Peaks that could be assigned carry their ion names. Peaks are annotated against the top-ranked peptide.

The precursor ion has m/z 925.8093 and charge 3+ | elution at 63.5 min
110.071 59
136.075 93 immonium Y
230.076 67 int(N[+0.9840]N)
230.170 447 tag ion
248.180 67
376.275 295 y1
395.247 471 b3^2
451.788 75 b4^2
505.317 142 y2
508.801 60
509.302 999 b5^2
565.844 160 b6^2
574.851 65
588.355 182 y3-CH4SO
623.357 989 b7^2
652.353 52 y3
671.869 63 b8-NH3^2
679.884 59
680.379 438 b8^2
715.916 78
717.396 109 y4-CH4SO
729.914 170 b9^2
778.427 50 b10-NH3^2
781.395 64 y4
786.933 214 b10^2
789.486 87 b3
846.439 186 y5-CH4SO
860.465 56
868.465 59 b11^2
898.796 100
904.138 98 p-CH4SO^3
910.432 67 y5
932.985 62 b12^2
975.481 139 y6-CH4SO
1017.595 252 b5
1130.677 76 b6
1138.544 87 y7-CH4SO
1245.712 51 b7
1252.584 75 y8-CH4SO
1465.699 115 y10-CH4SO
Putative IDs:
1. [+229.1629]-SK[+229.1629]DLDIN[+0.9840]NVNYEEEM[+15.9949]EK[+229.1629] as its M+1 isotope - very likely
PTMs: a TMT 6/10/11-plex tag on the N-terminus, a TMT 6/10/11-plex tag on K2, deamidation on N7, oxidation on M15 and a TMT 6/10/11-plex tag on K17
Chemical formula: C110[13C]12H195N24[15N]3O43S
Theoretical neutral mass: 2773.3936 Da
Matched intensity: 92%
From protein: Rhoptry neck protein 3 (PF3D7_1252100, Q8I4R5)
Organism: Plasmodium falciparum
Residues the ladder does not order: S1-D3

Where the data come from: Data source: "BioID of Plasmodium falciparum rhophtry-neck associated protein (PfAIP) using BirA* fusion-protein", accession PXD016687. The sample was taken from Plasmodium falciparum. Sample details: material: schizont-infected erythrocytes; genotype: PfAIP-2xFKBP-GFP with mCherry-FRB-BirA* ligase; extract: streptavidin enrichment of biotinylated proteins; method: TMT labelling, nanoLC-MS/MS Q Exactive Plus, positive DDA; mixed samples: rapalog-treated and untreated. The digest was prepared with trypsin.